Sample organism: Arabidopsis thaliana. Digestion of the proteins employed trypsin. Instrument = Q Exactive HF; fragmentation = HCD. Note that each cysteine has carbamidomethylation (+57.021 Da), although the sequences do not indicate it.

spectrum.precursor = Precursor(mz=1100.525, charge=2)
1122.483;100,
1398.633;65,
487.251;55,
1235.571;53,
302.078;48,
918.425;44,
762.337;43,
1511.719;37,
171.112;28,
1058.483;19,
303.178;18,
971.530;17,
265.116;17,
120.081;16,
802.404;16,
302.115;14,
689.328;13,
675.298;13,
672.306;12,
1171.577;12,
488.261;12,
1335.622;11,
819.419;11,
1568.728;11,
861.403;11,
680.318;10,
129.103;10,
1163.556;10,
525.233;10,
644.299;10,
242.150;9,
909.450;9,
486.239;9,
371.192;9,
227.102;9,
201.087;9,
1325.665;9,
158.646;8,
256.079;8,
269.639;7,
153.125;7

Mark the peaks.
303.178: y3 | 675.298: y7 | 762.337: y8 | 861.403: y9 | 918.425: y10 | 1122.483: y12 | 1235.571: y13 | 1398.633: y14 | 1511.719: y15 | 171.112: b2 | 242.150: b3 | 371.192: b4 | 689.328: b7 | 802.404: b8 | 1058.483: y12-CH4SO | 525.233: b6-NH3 | 672.306: b7-NH3 | 201.087: internal-AE | 120.081: immonium F

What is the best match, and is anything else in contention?
AVAENGFLYLGM[Oxidation]GVSGGEEGAR
Conf.: confident, 99%
Not ruled out: none in contention